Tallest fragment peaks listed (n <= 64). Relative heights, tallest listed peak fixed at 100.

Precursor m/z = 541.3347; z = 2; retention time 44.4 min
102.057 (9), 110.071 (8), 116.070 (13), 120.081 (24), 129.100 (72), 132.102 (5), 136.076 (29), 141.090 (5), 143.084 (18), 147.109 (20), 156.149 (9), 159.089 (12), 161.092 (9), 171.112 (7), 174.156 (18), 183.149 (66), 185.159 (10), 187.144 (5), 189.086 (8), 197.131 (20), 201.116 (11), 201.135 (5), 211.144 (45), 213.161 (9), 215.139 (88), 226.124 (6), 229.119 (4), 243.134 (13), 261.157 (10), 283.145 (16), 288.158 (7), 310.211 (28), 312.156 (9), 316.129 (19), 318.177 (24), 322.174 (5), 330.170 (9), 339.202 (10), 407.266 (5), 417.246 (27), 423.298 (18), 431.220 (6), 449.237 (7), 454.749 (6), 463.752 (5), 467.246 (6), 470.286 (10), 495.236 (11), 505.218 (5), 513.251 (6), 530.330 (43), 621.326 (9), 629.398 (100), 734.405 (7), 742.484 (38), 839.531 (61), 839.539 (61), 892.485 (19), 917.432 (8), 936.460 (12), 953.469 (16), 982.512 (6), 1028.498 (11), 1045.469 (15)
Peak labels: {"y2 +NK": 261.157, "y3 +G": 318.177, "y4 +V": 417.246, "y5 +L": 530.330, "y6 +V": 629.398, "y7 +I": 742.484, "y8 +P": 839.531, "b2 +EL": 243.134, "b3-H2O": 322.174, "a1": 102.057, "a2": 215.139, "internal PIV": 310.211, "internal LPIV": 423.298}
ID: ELPIVLVGNK - tentative, 50%; EIPLVLVGNK - tentative, 50%
The sequence fits with Ile and with Leu.
Neutral mass: 1080.655 Da

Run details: Protease: trypsin.